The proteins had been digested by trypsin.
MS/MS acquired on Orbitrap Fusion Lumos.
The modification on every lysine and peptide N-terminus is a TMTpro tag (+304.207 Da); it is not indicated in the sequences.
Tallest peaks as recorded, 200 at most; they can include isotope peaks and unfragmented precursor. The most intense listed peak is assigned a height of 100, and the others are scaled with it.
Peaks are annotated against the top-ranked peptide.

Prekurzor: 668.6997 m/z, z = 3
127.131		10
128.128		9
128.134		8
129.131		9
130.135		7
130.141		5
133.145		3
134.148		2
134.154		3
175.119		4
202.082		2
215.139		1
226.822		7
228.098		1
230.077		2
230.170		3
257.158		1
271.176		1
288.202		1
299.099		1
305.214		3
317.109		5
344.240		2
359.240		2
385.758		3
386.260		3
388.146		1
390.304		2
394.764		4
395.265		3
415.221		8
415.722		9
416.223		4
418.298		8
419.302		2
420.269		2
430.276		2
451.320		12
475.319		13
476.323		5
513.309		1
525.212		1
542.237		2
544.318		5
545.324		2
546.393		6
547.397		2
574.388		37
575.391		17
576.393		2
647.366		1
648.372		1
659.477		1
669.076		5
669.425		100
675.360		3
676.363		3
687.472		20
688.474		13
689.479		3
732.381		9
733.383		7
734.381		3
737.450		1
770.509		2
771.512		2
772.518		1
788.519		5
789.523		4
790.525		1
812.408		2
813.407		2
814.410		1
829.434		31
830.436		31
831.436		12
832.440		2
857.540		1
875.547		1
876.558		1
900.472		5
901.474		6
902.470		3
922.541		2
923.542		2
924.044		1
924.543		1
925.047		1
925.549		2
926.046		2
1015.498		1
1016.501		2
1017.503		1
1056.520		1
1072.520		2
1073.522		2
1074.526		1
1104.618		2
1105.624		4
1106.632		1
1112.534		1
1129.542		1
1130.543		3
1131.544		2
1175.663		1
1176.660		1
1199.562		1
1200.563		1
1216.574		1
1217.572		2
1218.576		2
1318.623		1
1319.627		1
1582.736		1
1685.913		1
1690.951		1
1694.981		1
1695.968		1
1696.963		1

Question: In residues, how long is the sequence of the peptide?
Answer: The peptide is 18 residues long.

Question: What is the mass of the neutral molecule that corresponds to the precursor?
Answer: In daltons, 2003.077, from (m/z − 1.00728) × 3.

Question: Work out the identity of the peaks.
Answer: 175.119 y1; 288.202 y2; 359.240 y3; 430.276 y4; 544.318 y5; 675.360 y6; 732.381 y7; 829.434 y8; 415.221 y8++; 900.472 y9; 1015.498 y10; 1072.520 y11; 1129.542 y12; 1216.574 y13; 418.298 b1; 475.319 b2; 574.388 b3; 687.472 b4; 788.519 b5; 875.547 b6; 1104.618 b9; 1175.663 b10; 271.176 y2-NH3; 812.408 y8-NH3; 770.509 b5-H2O; 857.540 b6-H2O; 390.304 a1; 546.393 a3; 659.477 a4; 202.082 internal SGG; 215.139 internal LT; 230.077 internal GGD; 317.109 internal SGGD; 542.237 internal PGMNAA; 305.214 tag ion; 127.131 tag reporter; 128.128 tag reporter; 128.134 tag reporter; 129.131 tag reporter; 130.135 tag reporter; 130.141 tag reporter; 133.145 tag reporter; 134.148 tag reporter; 134.154 tag reporter; 419.302 b1 iso1; 476.323 b2 iso1; 545.324 y5 iso1; 547.397 a3 iso1; 575.391 b3 iso1; 576.393 b3 iso2; 676.363 y6 iso1; 688.474 b4 iso1; 689.479 b4 iso2; 733.383 y7 iso1; 734.381 y7 iso2; 771.512 b5-H2O iso1; 772.518 b5-H2O iso2; 789.523 b5 iso1; 790.525 b5 iso2; 813.407 y8-NH3 iso1; 814.410 y8-NH3 iso2; 830.436 y8 iso1; 831.436 y8 iso2; 832.440 y8 iso3; 1073.522 y11 iso1; 1074.526 y11 iso2; 1176.660 b10 iso1

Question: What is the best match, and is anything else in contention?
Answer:
1. IGVLTSGGDAPGMNAAIR: almost certain, 99%

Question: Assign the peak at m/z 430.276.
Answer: Identity of m/z 430.276: y4 - the last 4 residues (AAIR), charge 1+.

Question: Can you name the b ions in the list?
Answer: b1, b2, b3, b4, b5, b6, b9 and b10.

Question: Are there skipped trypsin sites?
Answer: No, none.

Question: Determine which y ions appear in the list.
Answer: y1, y2, y3, y4, y5, y6, y7, y8, y9, y10, y11, y12 and y13.